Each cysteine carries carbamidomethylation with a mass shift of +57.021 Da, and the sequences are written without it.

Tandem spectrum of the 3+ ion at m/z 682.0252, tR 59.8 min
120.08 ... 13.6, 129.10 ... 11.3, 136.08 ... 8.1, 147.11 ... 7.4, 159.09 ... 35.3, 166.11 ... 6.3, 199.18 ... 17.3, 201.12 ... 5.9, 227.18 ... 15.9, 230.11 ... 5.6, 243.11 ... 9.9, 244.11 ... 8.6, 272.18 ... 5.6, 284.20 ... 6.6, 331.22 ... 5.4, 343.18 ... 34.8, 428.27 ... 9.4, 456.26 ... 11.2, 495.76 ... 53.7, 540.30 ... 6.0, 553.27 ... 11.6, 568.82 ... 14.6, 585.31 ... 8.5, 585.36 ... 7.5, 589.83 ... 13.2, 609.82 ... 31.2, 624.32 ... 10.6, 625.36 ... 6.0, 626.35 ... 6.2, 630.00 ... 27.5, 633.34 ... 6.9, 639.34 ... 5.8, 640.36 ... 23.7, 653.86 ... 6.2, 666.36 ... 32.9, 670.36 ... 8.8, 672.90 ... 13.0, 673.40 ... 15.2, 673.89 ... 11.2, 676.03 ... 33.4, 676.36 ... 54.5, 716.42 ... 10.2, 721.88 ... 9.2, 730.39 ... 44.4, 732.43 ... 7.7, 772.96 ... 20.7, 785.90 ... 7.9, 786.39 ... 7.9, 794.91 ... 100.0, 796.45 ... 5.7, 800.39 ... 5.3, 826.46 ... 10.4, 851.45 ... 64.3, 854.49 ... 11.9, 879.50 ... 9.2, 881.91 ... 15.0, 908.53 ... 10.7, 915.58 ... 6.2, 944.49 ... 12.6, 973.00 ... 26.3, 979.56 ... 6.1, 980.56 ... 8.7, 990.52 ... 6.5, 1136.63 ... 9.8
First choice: VGWLEQLLDPFNVSDRR (0.99)
Modifications: none
Elemental formula: C92H142N26O27
Mass error: -0.0 ppm
Share of listed intensity explained: 58%
Observed mass: 2043.054 Da
Fragment annotation: y2 = 331.22 | y2^2 = 166.11 | y8 = 990.52 | y8^2 = 495.76 | y9^2 = 553.27 | y10^2 = 609.82 | y11^2 = 666.36 | y12^2 = 730.39 | y13^2 = 794.91 | y14^2 = 851.45 | y15^2 = 944.49 | y15^3 = 630.00 | y16^2 = 973.00 | b3 = 343.18 | b4 = 456.26 | y12-NH3^2 = 721.88 | y13-H2O^2 = 785.90 | y13-NH3^2 = 786.39 | a2 = 129.10 | a4 = 428.27 | int LL-CO = 199.18 | int LL = 227.18 | int GW = 244.11 | imm. F = 120.08 | imm. W = 159.09

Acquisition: Peptides were fragmented with HCD. Sample: chemically synthesised peptides.